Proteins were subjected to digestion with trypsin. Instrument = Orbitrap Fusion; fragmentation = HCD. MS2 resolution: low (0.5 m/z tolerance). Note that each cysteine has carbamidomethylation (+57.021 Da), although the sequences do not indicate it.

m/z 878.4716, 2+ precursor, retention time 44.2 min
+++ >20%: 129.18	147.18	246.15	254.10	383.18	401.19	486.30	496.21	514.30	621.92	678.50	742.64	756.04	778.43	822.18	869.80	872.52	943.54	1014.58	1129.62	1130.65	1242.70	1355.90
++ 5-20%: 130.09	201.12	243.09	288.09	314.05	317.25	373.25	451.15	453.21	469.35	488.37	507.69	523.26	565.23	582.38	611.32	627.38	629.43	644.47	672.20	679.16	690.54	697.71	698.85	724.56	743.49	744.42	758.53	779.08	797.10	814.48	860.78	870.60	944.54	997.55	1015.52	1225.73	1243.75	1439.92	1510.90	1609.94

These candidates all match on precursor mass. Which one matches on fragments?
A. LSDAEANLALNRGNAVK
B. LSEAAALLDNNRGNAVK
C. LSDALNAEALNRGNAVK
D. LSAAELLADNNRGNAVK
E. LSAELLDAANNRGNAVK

Option E: LSAELLDAANNRGNAVK.

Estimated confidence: almost certain, 99%
Interpreted peaks:
* 129.18 = y1-H2O
* 147.18 = y1
* 201.12 = b2
* 246.15 = y2
* 254.10 = b3-H2O
* 317.25 = y3
* 373.25 = a4
* 383.18 = b4-H2O
* 401.19 = b4
* 486.30 = a5
* 488.37 = y5
* 514.30 = b5
* 565.23 = y11++
* 621.92 = y12++
* 627.38 = b6
* 644.47 = y6
* 678.50 = y13++
* 724.56 = b7-H2O
* 742.64 = y14++ or b7
* 756.04 = b15++
* 758.53 = y7
* 778.43 = y15++
* 822.18 = y16++
* 869.80 = prec-H2O++
* 872.52 = y8
* 943.54 = y9
* 944.54 = y9 isotope
* 997.55 = y10-NH3
* 1014.58 = y10
* 1015.52 = y10 isotope
* 1129.62 = y11
* 1130.65 = y11 isotope
* 1242.70 = y12
* 1243.75 = y12 isotope
* 1355.90 = y13
* 1510.90 = b15
* 1609.94 = b16